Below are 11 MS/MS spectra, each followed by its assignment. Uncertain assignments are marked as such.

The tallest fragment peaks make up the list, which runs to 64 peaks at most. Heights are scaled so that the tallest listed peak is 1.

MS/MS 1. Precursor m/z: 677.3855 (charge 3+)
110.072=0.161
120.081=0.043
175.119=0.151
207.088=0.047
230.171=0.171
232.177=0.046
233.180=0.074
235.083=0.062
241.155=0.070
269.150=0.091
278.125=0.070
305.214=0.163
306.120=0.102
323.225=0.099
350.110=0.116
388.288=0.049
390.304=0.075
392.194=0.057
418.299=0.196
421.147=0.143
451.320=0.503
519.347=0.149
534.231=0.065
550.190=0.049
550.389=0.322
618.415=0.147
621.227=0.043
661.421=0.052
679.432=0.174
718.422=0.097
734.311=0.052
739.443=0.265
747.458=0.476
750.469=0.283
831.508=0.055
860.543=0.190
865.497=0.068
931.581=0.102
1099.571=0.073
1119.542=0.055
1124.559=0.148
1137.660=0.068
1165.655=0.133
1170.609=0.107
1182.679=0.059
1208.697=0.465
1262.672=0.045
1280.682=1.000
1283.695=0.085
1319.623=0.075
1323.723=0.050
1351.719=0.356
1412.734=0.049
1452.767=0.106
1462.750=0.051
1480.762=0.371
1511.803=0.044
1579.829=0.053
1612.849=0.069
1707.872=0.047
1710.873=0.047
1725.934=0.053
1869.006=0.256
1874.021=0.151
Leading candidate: [TMTpro]-LTVELAD[Dehydrated]HDAEVK[TMTpro] (0.85)
Mass error: +0.3 ppm
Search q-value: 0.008
Observed mass: 2029.135 Da
Order taken from the database: D7-H8
Marked peaks: b9 1280.682 | y1 451.320 | b4 747.458 | b11 1480.762 | b10 1351.719 | y2 550.389 | y4 750.469 | b1 418.299 | b5 860.543 | y3 679.432 | intact tag 305.214 | imm H 110.072 | b2 519.347 | b3 618.415 | AD[Dehydrated]HD internal 421.147 | b8 1165.655 | D[Dehydrated]HD internal 350.110 | y8 1170.609 | a11 1452.767 | b6 931.581 | AD[Dehydrated]H internal 306.120 | y9 1283.695 | a1 390.304 | y7 1099.571 | y12 1612.849 | a8 1137.660 | y5 865.497 | D[Dehydrated]H internal 235.083 | b12 1579.829 | y3-H2O 661.421 | b11-H2O 1462.750 | a10 1323.723 | y10 1412.734 | D[Dehydrated]H-CO internal 207.088 | b9-H2O 1262.672 | y11 1511.803

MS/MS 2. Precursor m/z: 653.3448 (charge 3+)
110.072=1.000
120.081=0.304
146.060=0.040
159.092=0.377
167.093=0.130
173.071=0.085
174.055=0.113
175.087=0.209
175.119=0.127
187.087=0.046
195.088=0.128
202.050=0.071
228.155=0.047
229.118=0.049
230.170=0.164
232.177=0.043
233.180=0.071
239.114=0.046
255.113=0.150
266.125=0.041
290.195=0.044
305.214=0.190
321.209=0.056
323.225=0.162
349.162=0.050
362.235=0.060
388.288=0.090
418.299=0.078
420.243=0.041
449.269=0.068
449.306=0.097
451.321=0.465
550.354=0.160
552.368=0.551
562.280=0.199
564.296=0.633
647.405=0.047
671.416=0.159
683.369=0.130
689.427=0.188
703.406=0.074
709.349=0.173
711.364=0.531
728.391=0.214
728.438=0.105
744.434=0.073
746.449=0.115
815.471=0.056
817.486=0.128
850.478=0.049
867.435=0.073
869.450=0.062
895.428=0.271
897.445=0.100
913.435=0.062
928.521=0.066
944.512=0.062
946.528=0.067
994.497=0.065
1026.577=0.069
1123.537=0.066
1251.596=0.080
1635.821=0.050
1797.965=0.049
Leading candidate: [TMTpro]-GSDFW[Oxidation]VEAGHTK[TMTpro] (0.75)
Observed mass: 1957.013 Da
Marked peaks: imm H 110.072 | b3 564.296 | y2 552.368 | b4 711.364 | y1 451.321 | imm W 159.092 | imm F 120.081 | b5-H2O 895.428 | intact tag 305.214 | y3 689.427 | y3-H2O 671.416 | GH-CO internal 167.093 | a4 683.369 | y5 817.486 | GH internal 195.088 | y4 746.449 | y4-H2O 728.438 | b9-H2O 1251.596 | b2 449.269 | y6 946.528 | y6-H2O 928.521 | b7-H2O 1123.537 | b6-H2O 994.497 | b5 913.435 | b1 362.235 | VE internal 229.118 | HT internal 239.114 | AGH internal 266.125

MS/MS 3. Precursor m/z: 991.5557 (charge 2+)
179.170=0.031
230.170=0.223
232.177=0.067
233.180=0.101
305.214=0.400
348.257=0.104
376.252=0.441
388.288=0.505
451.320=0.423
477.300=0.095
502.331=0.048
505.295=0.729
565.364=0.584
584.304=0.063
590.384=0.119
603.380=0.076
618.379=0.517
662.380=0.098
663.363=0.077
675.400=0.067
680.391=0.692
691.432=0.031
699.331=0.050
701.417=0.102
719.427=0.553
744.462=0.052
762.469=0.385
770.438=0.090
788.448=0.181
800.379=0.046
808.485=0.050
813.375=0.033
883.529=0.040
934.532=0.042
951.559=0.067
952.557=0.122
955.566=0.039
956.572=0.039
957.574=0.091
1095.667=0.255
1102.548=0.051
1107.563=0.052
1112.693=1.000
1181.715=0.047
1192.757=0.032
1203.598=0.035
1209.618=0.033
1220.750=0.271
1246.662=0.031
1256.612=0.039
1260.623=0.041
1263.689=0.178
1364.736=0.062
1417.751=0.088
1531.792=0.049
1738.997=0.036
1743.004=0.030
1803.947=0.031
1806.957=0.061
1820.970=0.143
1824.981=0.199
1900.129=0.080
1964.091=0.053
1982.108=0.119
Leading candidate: [+304.2071]-AEITC[+47.9847]K[+304.2071]DNK[+304.2071] (0.40)
Observed mass: 1981.097 Da
Marked peaks: y4 1112.693 | b2 505.295 | y3 680.391 | y2 565.364 | b4 719.427 | b3 618.379 | b1 376.252 | y1 451.320 | intact tag 305.214 | y4-NH3 1095.667 | y5 1263.689 | precursor 1982.108 | a3 590.384 | a1 348.257 | b4-H2O 701.417 | y3-H2O 662.380 | a2 477.300 | b7 1417.751 | y3-NH3 663.363 | C[+47.9847]K[+304.2071] internal 584.304 | y6 1364.736 | C[+47.9847]K[+304.2071]D internal 699.331 | b8 1531.792 | TC[+47.9847]K[+304.2071]D internal 800.379 | C[+47.9847]K[+304.2071]DN internal 813.375 | y5-NH3 1246.662 | a4 691.432

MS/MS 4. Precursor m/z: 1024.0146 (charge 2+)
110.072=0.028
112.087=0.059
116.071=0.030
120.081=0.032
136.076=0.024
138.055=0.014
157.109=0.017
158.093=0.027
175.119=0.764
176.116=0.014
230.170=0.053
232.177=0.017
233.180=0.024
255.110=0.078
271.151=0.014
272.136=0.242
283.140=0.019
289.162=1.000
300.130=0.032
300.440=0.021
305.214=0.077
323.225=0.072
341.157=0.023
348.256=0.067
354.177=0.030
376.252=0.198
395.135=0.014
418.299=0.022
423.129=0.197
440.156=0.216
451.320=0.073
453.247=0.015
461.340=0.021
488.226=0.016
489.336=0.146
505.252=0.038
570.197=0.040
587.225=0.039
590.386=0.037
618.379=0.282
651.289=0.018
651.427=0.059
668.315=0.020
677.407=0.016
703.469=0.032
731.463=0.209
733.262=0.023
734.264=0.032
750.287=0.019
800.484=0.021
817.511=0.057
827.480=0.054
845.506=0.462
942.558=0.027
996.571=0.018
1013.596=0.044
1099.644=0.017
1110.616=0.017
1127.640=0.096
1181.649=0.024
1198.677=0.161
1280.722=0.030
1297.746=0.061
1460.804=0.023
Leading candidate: [+304.2071]-AIELNPANAVYFC[+47.9847]NR (0.40)
Observed mass: 2046.015 Da
Marked peaks: y2 289.162 | y1 175.119 | b5 845.506 | b3 618.379 | y2-NH3 272.136 | y3 440.156 | b4 731.463 | b1 376.252 | y3-NH3 423.129 | b9 1198.677 | b2 489.336 | b8 1127.640 | intact tag 305.214 | a1 348.256 | b10 1297.746 | imm R-NH3 112.087 | a5 817.511 | b7 1013.596 | y4-NH3 570.197 | y4 587.225 | a3 590.386 | imm F 120.081 | a4 703.469 | PANA internal 354.177 | b10-NH3 1280.722 | b6 942.558 | y1-NH3 158.093 | imm Y 136.076 | b9-NH3 1181.649 | y5-NH3 733.262 | b11 1460.804 | a2 461.340 | NPA internal 283.140 | y5 750.287 | b7-NH3 996.571 | y1-H2O 157.109 | a8 1099.644 | b8-NH3 1110.616 | PANAV internal 453.247 | y2-H2O 271.151

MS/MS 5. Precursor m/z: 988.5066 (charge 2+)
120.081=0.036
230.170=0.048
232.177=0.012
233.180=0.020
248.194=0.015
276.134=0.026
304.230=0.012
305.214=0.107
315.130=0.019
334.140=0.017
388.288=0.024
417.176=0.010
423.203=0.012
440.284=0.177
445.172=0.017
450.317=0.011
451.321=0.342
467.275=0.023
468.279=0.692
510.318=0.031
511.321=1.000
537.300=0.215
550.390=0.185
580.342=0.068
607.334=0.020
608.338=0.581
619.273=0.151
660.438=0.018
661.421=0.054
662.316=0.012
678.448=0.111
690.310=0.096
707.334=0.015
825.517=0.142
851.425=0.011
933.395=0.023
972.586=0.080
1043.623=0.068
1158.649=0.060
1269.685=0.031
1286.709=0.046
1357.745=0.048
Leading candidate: [+304.2071]-YC[+47.9847]AQDAFFQVK[+304.2071] (0.40)
Observed mass: 1974.999 Da
Marked peaks: b1 468.279 | y1 451.321 | y2 550.390 | a1 440.284 | b2 619.273 | y4 825.517 | y3 678.448 | intact tag 305.214 | b3 690.310 | y5 972.586 | y6 1043.623 | y7 1158.649 | y3-NH3 661.421 | y9 1357.745 | y8 1286.709 | imm F 120.081 | y8-NH3 1269.685 | FQ internal 276.134 | b5 933.395 | AQD internal 315.130 | y3-H2O 660.438 | DAF internal 334.140 | FFQ internal 423.203 | a3 662.316

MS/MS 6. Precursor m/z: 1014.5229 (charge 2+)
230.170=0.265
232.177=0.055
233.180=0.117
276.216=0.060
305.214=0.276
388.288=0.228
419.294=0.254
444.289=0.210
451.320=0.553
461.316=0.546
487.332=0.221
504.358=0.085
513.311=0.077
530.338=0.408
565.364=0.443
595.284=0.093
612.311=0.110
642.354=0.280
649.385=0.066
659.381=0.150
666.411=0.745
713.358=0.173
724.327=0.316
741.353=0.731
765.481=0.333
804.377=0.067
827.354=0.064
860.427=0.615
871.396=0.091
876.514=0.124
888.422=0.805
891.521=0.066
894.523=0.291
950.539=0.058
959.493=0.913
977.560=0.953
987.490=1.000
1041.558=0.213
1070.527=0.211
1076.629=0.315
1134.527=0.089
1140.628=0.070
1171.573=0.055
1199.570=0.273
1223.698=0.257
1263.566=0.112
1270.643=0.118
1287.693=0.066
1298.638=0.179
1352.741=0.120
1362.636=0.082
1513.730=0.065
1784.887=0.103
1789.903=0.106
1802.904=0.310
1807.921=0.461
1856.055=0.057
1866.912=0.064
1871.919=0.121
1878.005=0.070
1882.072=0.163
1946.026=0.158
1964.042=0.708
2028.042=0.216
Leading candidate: [+304.2071]-RC[+47.9847]EFVM[+15.9949]EVTNK[+304.2071] (0.40)
Observed mass: 2027.031 Da
Marked peaks: b5 987.490 | y6-CH4SO 977.560 | a5 959.493 | b4 888.422 | y3 666.411 | b3 741.353 | a4 860.427 | y1 451.320 | b1 461.316 | y2 565.364 | y4 765.481 | b3-NH3 724.327 | y7-CH4SO 1076.629 | y5 894.523 | intact tag 305.214 | b7-CH4SO 1199.570 | y8-CH4SO 1223.698 | precursor 2028.042 | y6 1041.558 | b6-CH4SO 1070.527 | b8-CH4SO 1298.638 | a3 713.358 | y5-H2O 876.514 | y9-CH4SO 1352.741 | b7 1263.566 | b2 612.311 | b2-NH3 595.284 | b4-NH3 871.396 | b6 1134.527 | b8 1362.636 | y7 1140.628 | y3-NH3 649.385 | y8 1287.693 | b10-CH4SO 1513.730

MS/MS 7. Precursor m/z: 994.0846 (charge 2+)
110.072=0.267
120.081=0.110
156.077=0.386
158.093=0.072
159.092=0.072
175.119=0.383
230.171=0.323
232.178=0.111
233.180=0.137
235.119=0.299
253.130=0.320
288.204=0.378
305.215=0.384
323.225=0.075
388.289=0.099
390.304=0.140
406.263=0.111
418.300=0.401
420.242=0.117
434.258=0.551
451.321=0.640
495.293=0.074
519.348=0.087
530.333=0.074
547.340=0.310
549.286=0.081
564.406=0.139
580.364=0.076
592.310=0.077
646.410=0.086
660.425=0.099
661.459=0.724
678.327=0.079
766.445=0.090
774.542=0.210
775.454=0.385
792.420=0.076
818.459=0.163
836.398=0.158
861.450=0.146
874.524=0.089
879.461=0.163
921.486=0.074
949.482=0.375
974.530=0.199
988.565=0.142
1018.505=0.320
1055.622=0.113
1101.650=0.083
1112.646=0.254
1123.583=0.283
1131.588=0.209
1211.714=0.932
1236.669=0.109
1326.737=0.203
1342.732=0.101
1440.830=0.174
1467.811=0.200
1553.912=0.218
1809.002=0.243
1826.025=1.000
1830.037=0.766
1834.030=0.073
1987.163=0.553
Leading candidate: [TMTpro]-EIIDVGGIQNLIELR with an M+1 precursor (0.99)
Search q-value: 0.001
Observed mass: 1986.155 Da (M+1 peak)
Order taken from the database: Q9-L11, I12-E13
Marked peaks: y11 1211.714 | b1 434.258 | b4 775.454 | intact tag 305.215 | y1 175.119 | y2 288.204 | b2 547.340 | y10 1112.646 | y12 1326.737 | b7 988.565 | y9 1055.622 | a1 406.263 | b3 660.425 | b5 874.524 | a2 519.348 | b8 1101.650 | y4 530.333 | y1-NH3 158.093

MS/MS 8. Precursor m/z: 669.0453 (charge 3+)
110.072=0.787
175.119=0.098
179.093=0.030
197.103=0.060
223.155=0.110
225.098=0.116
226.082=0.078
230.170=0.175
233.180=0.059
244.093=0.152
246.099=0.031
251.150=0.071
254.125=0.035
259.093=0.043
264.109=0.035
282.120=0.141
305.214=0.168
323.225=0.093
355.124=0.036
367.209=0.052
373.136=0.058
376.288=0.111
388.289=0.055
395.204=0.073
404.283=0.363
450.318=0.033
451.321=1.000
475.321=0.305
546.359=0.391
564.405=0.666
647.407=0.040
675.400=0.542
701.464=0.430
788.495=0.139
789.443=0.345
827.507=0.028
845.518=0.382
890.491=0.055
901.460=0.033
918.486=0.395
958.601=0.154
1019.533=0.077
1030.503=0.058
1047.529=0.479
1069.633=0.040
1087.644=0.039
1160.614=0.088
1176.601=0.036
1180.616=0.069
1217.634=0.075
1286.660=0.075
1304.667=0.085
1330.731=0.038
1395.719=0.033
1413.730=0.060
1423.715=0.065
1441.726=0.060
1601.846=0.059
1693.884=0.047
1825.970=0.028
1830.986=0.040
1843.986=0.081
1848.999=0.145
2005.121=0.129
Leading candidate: [TMTpro]-VAAENEEIGSHIK[TMTpro] (0.99)
Mass error: +0.2 ppm
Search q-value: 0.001
Observed mass: 2004.114 Da
Order taken from the database: none
Marked peaks: y1 451.321 | imm H 110.072 | y2 564.405 | b4 675.400 | b7 1047.529 | y3 701.464 | b6 918.486 | b3 546.359 | y5 845.518 | b1 404.283 | b5 789.443 | b2 475.321 | intact tag 305.214 | y6 958.601 | EN internal 244.093 | GSH internal 282.120 | y4 788.495 | precursor 2005.121 | SH internal 225.098 | a1 376.288 | HI-CO internal 223.155 | b8 1160.614 | b10 1304.667 | EN-H2O internal 226.082 | a7 1019.533 | b10-H2O 1286.660 | b9 1217.634 | IGSH internal 395.204 | HI internal 251.150 | b11-H2O 1423.715 | a11 1413.730 | SH-CO internal 197.103 | b11 1441.726 | y12 1601.846 | ENE internal 373.136 | b7-NH3 1030.503 | a6 890.491 | EE internal 259.093 | y7-H2O 1069.633 | a4 647.407 | y7 1087.644 | y9 1330.731 | ENE-H2O internal 355.124 | GSH-H2O internal 264.109 | b6-NH3 901.460 | y5-H2O 827.507

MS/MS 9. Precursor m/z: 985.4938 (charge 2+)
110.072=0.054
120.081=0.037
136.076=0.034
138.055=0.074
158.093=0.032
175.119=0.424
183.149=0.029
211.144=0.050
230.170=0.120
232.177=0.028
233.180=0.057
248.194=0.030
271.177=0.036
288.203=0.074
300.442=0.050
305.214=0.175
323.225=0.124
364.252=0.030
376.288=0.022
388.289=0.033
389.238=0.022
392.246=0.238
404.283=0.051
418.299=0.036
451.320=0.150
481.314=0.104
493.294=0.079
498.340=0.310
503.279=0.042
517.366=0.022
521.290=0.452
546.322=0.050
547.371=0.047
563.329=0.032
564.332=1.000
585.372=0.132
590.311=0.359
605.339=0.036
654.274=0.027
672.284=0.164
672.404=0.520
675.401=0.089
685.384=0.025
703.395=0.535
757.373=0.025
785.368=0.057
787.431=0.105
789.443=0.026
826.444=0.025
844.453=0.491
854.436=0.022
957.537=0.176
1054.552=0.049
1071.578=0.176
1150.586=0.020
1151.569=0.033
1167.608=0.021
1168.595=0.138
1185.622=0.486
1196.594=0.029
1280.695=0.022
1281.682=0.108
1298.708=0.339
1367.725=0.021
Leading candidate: [+304.2071]-SEC[+47.9847]LNNIGDSSPLIR (0.40)
Observed mass: 1968.973 Da
Marked peaks: y6 672.404 | y8 844.453 | y11 1185.622 | b2 521.290 | y1 175.119 | y12 1298.708 | y4 498.340 | b1 392.246 | y10 1071.578 | y9 957.537 | intact tag 305.214 | b3 672.284 | y11-NH3 1168.595 | y5 585.372 | y12-NH3 1281.682 | y7 787.431 | y4-NH3 481.314 | a2 493.294 | y2 288.203 | b4 785.368 | PL internal 211.144 | y10-NH3 1054.552 | b2-H2O 503.279 | y2-NH3 271.177 | y1-NH3 158.093 | a1 364.252 | PL-CO internal 183.149 | b3-H2O 654.274 | a4 757.373 | y8-H2O 826.444 | y12-H2O 1280.695 | y11-H2O 1167.608

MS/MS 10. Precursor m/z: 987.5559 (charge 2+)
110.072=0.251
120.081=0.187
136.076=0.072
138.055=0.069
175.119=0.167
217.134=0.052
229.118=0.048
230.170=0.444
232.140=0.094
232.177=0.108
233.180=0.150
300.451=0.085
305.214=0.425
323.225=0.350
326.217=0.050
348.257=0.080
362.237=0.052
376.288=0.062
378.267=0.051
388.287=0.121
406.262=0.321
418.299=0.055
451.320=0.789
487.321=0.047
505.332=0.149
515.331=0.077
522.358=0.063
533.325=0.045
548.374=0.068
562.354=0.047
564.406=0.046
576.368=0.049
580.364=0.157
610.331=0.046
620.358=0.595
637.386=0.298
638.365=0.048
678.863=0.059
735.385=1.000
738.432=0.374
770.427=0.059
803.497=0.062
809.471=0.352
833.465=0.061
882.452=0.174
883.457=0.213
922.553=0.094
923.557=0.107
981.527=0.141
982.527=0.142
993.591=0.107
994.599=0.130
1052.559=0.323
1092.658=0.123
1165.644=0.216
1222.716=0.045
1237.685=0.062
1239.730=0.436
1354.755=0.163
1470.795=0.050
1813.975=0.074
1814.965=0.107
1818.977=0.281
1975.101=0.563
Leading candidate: [TMTpro]-TVDN[Deamidated]FVALATGEK[TMTpro] (0.99)
Mass error: +0.3 ppm
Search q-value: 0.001
Observed mass: 1973.097 Da
Order taken from the database: none
Marked peaks: b4 735.385 | y1 451.320 | b3 620.358 | y9 1239.730 | intact tag 305.214 | y4 738.432 | y5 809.471 | b7 1052.559 | b1 406.262 | y3 637.386 | b8 1165.644 | imm F 120.081 | b5 882.452 | y10 1354.755 | y2 580.364 | b2 505.332 | b6+i 982.527 | b6 981.527 | y7+i 994.599 | y8 1092.658 | y7 993.591 | y6+i 923.557 | y6 922.553 | a1 378.267 | y2-H2O 562.354 | b2-H2O 487.321

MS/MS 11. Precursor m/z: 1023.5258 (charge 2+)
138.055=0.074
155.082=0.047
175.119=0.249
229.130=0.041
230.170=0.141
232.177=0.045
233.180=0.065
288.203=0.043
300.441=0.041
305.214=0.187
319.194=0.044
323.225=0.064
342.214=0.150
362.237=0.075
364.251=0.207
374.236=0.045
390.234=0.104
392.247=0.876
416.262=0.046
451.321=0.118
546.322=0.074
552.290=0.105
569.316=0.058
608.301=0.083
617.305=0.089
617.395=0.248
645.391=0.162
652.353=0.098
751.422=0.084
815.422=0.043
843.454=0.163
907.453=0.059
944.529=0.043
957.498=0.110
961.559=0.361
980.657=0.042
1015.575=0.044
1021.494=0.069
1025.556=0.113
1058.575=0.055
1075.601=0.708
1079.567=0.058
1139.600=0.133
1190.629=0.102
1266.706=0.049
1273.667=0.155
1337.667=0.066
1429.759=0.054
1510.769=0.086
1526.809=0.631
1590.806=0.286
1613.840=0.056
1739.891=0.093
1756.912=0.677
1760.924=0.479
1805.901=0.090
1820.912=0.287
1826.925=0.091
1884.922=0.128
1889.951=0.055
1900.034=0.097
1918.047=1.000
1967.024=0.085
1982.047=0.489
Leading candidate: [TMTpro]-SPGVM[Oxidation]DNPLVM[Dioxidation]HQLR (0.90)
Mass error: +0.6 ppm
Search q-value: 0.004
Observed mass: 2045.037 Da
Order taken from the database: P2-G3, M5-D6, P8-L9, V10-H12
Marked peaks: b1 392.247 | y14-CH4SO 1590.806 | y1 175.119 | a4 617.395 | a1 364.251 | intact tag 305.214 | b6-CH4SO 843.454 | b4 645.391 | y9 1139.600 | y8 1025.556 | b7-CH4SO 957.498 | b3 546.322 | b7 1021.494 | y11-CH4SO 1337.667 | b6 907.453 | b10-CH4SO 1266.706 | y3 416.262 | y6 815.422 | y2 288.203

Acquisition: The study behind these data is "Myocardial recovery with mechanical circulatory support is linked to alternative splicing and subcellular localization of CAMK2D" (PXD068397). Sample organism: Homo sapiens. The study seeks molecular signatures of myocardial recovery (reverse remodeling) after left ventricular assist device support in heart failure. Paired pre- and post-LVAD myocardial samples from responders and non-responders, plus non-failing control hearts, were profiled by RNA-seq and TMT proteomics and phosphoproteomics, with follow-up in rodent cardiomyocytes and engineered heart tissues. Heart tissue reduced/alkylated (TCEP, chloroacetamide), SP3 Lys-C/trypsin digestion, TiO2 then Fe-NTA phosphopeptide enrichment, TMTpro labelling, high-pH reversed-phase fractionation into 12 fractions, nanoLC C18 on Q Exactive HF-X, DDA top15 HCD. Digested with trypsin. Instrument | Q Exactive HF-X. Fragment peaks have been charge-reduced to 1+ wherever their charge could be determined.